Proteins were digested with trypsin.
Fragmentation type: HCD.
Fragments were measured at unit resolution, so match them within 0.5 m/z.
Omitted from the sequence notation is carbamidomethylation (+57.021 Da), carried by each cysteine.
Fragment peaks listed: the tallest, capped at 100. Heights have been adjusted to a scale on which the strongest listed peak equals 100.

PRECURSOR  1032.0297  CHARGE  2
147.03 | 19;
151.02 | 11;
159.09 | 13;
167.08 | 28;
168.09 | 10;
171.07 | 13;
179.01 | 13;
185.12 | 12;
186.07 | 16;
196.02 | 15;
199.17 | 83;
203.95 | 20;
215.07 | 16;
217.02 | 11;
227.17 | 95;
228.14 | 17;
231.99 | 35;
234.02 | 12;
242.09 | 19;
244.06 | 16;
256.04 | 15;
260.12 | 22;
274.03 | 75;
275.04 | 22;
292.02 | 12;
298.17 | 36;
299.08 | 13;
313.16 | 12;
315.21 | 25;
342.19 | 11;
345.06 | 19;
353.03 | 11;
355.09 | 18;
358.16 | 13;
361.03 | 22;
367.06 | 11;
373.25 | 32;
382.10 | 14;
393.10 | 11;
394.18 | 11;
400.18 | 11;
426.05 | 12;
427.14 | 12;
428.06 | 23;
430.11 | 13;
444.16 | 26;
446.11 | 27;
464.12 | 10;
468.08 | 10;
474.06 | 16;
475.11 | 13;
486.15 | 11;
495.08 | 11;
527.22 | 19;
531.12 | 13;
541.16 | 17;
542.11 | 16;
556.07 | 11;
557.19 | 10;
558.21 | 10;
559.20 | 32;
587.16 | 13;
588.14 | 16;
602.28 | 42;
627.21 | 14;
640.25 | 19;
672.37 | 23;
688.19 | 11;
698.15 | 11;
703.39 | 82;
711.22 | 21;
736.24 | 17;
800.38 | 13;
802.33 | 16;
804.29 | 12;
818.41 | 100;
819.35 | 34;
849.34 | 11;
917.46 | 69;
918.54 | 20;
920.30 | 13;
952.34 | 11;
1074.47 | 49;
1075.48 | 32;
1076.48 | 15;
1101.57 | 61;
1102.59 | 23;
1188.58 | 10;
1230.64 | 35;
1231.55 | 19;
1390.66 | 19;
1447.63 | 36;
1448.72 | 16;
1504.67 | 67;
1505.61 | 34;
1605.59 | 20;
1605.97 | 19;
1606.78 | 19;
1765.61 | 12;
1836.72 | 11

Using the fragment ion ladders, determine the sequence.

Since the precursor at m/z 1032.0297 has charge 2+, its neutral mass is 2062.045 Da.

Start at 19.018 (water plus a proton) and follow the y series from the C-terminus:
y1 147.03: +128.01 = K/Q
y2 260.12: +113.09 = L/I
y3 373.25: +113.13 = L/I
y4 444.16: +70.91 = A
y6 602.28: +158.12 = tentatively A + S, or G + T, order unknown
y7 703.39: +101.11 = T
y8 818.41: +115.02 = D
y9 917.46: +99.05 = V
y11 1101.57: +184.11 = tentatively A + L/I, or P + S, order unknown
y12 1230.64: +129.07 = E
y13 1390.66: +160.02 = C(+57.02)
y14 1447.63: +56.97 = G
y15 1504.67: +57.04 = G
y 1836.72: +332.05 = a gap, not read here
Last y ion to whole peptide (MH+): 226.33 = tentatively E + P, or L/I + L/I, order unknown

b series from the N-terminal end, starting value H+ (1.007):
b2 227.17: +226.16 = tentatively E + P, or L/I + L/I, order unknown
b3 298.17: +71.00 = A
b5 559.20: +261.03 = tentatively C(+57.02) + T, or F + N, or M(+15.99) + N, order unknown

From these steps alone: {226.16}A{261.03}GGCE{184.11}VDT{158.12}ALL(K/Q). L is written for L/I.

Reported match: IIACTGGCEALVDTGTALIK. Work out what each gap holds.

Gap 226.16 -> II (226.168)
Gap 261.03 -> C[+57.0215]T (261.078)
Gap 184.11 -> AL (184.121)
Gap 158.12 -> GT (158.069)
Whole peptide: calculated 2062.044 Da, measured 2062.045.

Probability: 99%
Peak annotations: [(147.03, "y1"), (199.17, "a2"), (227.17, "b2"), (242.09, "y2-H2O"), (260.12, "y2"), (298.17, "b3"), (373.25, "y3"), (430.11, "a4"), (444.16, "y4"), (541.16, "b5-H2O"), (559.20, "b5"), (602.28, "y6"), (703.39, "y7"), (800.38, "y8-H2O"), (818.41, "y8"), (819.35, "y8 13C"), (917.46, "y9"), (918.54, "y9 13C"), (1101.57, "y11"), (1102.59, "y11 13C"), (1230.64, "y12"), (1231.55, "y12 13C"), (1390.66, "y13"), (1447.63, "y14"), (1448.72, "y14 13C"), (1504.67, "y15"), (1505.61, "y15 13C"), (1836.72, "y18")]